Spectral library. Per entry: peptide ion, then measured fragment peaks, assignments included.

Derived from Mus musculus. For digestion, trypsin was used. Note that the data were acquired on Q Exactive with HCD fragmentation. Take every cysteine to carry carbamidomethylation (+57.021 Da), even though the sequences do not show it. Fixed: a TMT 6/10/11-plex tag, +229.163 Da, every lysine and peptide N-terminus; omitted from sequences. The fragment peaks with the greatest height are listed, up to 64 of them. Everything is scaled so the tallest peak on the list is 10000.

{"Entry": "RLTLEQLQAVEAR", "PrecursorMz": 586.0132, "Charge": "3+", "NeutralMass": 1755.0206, "mz": [101.071,102.055,110.071,112.087,120.081,150.058,158.092,167.081,175.119,193.639,213.086,229.129,230.170,239.113,240.097,246.155,248.180,260.106,261.090,276.134,278.115,300.705,317.201,343.249,351.212,372.121,375.198,402.290,407.770,421.767,430.284,471.799,474.266,485.797,499.307,517.317,528.341,542.338,545.303,550.851,574.338,580.338,583.375,590.369,592.370,600.354,606.368,618.365,641.886,656.334,673.361,696.459,737.438,747.422,765.433,782.458,786.444,825.502,842.528,893.492,897.477,914.503,970.586,1055.678], "ab": [4941,1453,948,610,10000,1979,1381,792,3618,676,786,1067,1541,579,1255,6514,1499,3201,2581,870,615,606,1022,1328,582,607,905,583,1887,3291,2061,2072,1179,4753,771,2499,990,1636,3252,881,855,911,1564,1151,1005,3696,3276,6133,1770,1399,2729,1055,1624,1082,2255,743,1440,955,1434,1017,571,603,1274,734], "assignment": ["imm Q","imm E","","imm R-NH3","","","y1-NH3","","y1","b1^2+","","y2-NH3","tag ion","","","y2","","","","","","b3^2+","","","","","y3","","","b5^2+","","","y4","b6^2+","","","","b7^2+","y5","","","prec-NH3^3+","b3-NH3","","","","b8^2+","","b9^2+","y6-NH3","y6","b4-NH3","","b11-NH3^2+","","b12-H2O^2+","y7","b5-NH3","b5","","y8-NH3","y8","b6",""]}
Probability correct: 99%

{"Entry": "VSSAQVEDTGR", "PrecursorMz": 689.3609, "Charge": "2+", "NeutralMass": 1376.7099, "mz": [100.051,110.071,112.087,114.798,115.087,116.071,120.081,136.323,136.632,158.092,164.931,172.108,175.119,188.159,215.114,230.170,231.149,232.140,246.156,248.181,259.144,272.135,301.244,316.162,329.239,333.188,336.575,336.720,359.136,373.186,416.270,430.208,448.214,458.011,458.238,459.211,459.449,492.253,503.302,516.219,563.324,574.339,659.719,660.990,661.396,672.310,674.402,680.357,702.397,801.464,930.508,962.452,1030.461,1030.593,1031.368,1032.943,1033.742,1045.537,1049.484,1132.448,1148.550,1219.593,1220.591,1222.603], "ab": [686,773,1842,560,1130,930,747,564,569,3703,592,724,5262,769,2223,8679,1186,961,2914,569,1253,665,2797,829,2668,10000,608,594,890,578,773,2094,1566,655,619,636,692,1018,947,1313,626,1838,611,655,939,1428,633,604,3505,1245,882,797,586,567,664,887,788,2670,2591,650,1038,1699,2505,1874], "assignment": ["","","imm R-NH3","","","","","","","y1-NH3","","","y1","","y2-NH3","tag ion","","y2","","","","","a1","y3-NH3","b1","y3","","","","","b2","y4-H2O","y4","","","","","","b3","","","b4","","","","","a5","prec-H2O^2+","b5","b6","b7","y9","","","","","","b8","y10","","","","",""]}
Probability correct: 99%